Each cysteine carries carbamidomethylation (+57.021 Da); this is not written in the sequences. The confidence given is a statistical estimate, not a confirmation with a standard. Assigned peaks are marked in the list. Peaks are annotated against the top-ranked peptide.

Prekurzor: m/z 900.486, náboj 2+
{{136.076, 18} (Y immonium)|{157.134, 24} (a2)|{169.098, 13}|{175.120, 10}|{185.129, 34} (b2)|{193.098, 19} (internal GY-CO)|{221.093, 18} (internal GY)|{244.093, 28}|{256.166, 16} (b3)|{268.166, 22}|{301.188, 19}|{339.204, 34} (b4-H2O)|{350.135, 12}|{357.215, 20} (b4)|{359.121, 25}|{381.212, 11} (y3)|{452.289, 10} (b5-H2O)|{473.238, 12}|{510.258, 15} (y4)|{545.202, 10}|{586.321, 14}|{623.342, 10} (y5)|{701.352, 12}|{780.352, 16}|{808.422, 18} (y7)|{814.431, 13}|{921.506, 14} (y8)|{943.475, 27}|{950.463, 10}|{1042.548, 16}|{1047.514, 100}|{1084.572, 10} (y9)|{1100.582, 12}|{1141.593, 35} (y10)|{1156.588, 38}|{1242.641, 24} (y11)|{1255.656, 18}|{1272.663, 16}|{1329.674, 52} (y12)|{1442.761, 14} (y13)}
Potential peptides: {"AIATLSTGYLNALEYAK selected as M+1": "90%"}
Modifications: none
Backbone bonds with an ion: 12 of 16
Residues the ladder does not order: A1-I2, N11-A12, Y15-K17

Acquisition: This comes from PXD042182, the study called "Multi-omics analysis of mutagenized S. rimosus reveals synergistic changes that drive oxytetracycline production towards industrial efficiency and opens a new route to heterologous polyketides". The sample analysed here came from Streptomyces rimosus subsp. rimosus. The digest was prepared with trypsin. The spectra were recorded on Q Exactive HF. Fragments with a clear isotope pattern were recalculated as singly charged ions.